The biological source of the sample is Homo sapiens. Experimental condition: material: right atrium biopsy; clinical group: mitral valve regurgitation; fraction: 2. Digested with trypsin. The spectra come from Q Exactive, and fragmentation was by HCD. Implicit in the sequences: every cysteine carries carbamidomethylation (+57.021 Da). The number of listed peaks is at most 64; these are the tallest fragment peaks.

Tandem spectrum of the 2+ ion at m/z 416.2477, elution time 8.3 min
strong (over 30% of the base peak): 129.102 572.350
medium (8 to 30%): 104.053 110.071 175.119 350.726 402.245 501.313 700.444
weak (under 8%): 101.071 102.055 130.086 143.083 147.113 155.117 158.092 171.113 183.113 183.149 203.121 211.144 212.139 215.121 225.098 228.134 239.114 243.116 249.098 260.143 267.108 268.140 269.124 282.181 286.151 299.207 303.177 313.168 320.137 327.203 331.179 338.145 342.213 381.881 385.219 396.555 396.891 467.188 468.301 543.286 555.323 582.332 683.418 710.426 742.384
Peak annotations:
y1 +R 175.119
y2 +Q 303.177
y3 +V 402.245
y4 +V 501.313
y5 +A 572.350
y6 +K 700.444
y6^2 350.726
b2 +MK 260.143
b3 +A 331.179
y1-NH3 158.092
y2-NH3 286.151
y3-NH3 385.219
y5-NH3 555.323
y6-NH3 683.418
y6-NH3^2 342.213
b2-NH3 243.116
b3-H2O 313.168
int(AV) 171.113
int(VQ) 228.134
int(KAV) 299.207
int(VVQ) 327.203
imm(Q) 101.071
imm(M) 104.053
Leading candidate: MKAVVQR
Assignment confidence: very high, 99%
Alternatives: n/a
Modifications: none | Molecular formula: C35H66N12O9S | Precursor mass error: +1.4 ppm | Matched intensity: 59% | From protein: D-aminoacyl-tRNA deacylase 1 (DTD1, Q8TEA8) | Order taken from the database: none